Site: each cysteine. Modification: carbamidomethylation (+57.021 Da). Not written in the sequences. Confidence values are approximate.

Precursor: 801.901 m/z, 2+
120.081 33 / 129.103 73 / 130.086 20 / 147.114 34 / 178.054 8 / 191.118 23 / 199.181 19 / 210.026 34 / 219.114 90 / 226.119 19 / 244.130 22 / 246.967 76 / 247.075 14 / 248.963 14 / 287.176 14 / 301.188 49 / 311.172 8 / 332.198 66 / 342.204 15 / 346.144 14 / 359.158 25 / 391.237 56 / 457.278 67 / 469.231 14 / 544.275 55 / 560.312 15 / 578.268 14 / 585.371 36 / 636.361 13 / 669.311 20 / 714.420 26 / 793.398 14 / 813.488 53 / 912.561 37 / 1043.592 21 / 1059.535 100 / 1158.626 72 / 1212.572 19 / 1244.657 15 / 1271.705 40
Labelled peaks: 147.114 y1 | 391.237 y3 | 1059.535 y9 | 1244.657 y11 | 244.130 b2 | 359.158 b3 | 544.275 b5 | 1212.572 b11 | 129.103 y1-18 | 130.086 y1-17 | 226.119 b2-18 | 793.398 precursor-17^2 | 669.311 PGFYGF internal | 120.081 imm. F
Peptide call: DKDGKPGFYGFPFK
Certainty: 90%
Other contenders: none in contention
Mods: none
Chemical formula: C78H107N17O20
Calculated mass: 1601.7878 Da
Looks chimeric with: FAIIDMVVEKPNVK, 2+, precursor 801.95. Ions: 219.114 b2 | 332.198 b3 | 457.278 y4 | 560.312 b5 | 585.371 y5 | 714.420 y6 | 813.488 y7 | 912.561 y8 | 1043.592 y9 | 1158.626 y10 | 1271.705 y11

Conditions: Digestion was done with trypsin. The measurements were made on Q Exactive.